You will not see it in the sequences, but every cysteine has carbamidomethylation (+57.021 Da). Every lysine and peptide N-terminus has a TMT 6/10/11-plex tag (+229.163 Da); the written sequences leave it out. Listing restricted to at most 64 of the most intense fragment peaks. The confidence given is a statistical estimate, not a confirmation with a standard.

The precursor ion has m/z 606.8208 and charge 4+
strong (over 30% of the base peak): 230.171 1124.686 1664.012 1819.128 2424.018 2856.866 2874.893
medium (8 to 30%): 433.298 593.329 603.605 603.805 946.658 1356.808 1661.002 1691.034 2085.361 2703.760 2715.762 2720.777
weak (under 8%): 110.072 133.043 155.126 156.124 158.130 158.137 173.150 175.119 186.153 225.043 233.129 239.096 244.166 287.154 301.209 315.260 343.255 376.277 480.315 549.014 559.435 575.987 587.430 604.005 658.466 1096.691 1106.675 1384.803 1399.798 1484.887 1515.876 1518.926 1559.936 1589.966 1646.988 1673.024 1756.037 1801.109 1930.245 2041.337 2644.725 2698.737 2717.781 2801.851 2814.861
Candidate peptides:
- IHTGEKPYACSECGK	favoured, 65%
- IHTGEKPYTCGECGK	outside chance, 20%
More than one peptide fits the precursor and some of the fragments.
Marked peaks, taking the likeliest candidate:
mz,ion
376.277,y1
433.298,y2
593.329,y3
343.255,b1
480.315,b2
1124.686,b6
1384.803,b8
1106.675,b6-H2O
315.260,a1
1096.691,a6
1356.808,a8
110.072,Imm-H
133.043,Imm-C(cam)
230.171,whole tag

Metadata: Sample source (organism): Homo sapiens. Sample details: strain: iPSC line with NKX2-1 GFP and SFTPC tdTomato reporters; material: iPSC-derived alveolar epithelial type 2 cells; genotype: doxycycline-inducible KRAS G12D in AAVS1; extract: whole proteome; tmt mix: doxycycline vs vehicle. enzyme=trypsin. Data acquired on Q Exactive HF-X. The peak lists were processed by MaxQuant, which moves fragments of known charge to their 1+ m/z.